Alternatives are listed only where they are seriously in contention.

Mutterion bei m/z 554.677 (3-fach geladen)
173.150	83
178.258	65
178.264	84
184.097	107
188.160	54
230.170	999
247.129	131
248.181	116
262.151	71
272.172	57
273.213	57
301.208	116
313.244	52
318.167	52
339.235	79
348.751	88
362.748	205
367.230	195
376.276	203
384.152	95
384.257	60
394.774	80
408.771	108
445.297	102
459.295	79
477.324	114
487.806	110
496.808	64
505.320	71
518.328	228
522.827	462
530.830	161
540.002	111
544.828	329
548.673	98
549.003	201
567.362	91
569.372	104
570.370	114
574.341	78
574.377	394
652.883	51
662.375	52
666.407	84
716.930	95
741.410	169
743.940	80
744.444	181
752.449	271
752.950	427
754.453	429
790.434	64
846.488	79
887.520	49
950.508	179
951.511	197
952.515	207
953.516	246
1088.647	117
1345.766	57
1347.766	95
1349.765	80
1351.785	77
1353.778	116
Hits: {"(tmt)-TK(tmt)QTGNPTK(tmt)": "99%"}
PTMs: a TMT 6/10/11-plex tag on the N-terminus, a TMT 6/10/11-plex tag on K2 and a TMT 6/10/11-plex tag on K9; Elemental formula: C64[13C]12H131N16[15N]3O21; Intensity explained: 31%; Bond coverage: 7 of 8; Protein: Prenylcysteine oxidase 1 (Pcyox1, G3HXK8); Species: Cricetulus griseus; Measured neutral mass: 1661.009 Da; Order not shown by the fragments: K2-Q3
Fragment annotation:
230.17  intact tag
574.38  y3
544.83  b6^2
376.28  y1
549.00  p-17^3
1088.65  b6
477.32  y2
487.81  b5^2
408.77  b3^2
548.67  p-18^3
666.41  y8^2
459.30  b4^2
846.49  y6

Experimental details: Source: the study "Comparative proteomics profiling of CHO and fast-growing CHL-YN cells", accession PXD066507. The biological material was derived from Cricetulus griseus. Sample details: tmt channels: CHO-K1-IgG cells, CHL-YN-IgG cells, lung tissue (triplicates); fraction: 12. The peptides result from digestion with trypsin. Instrument: Orbitrap Fusion Lumos; fragmentation: HCD.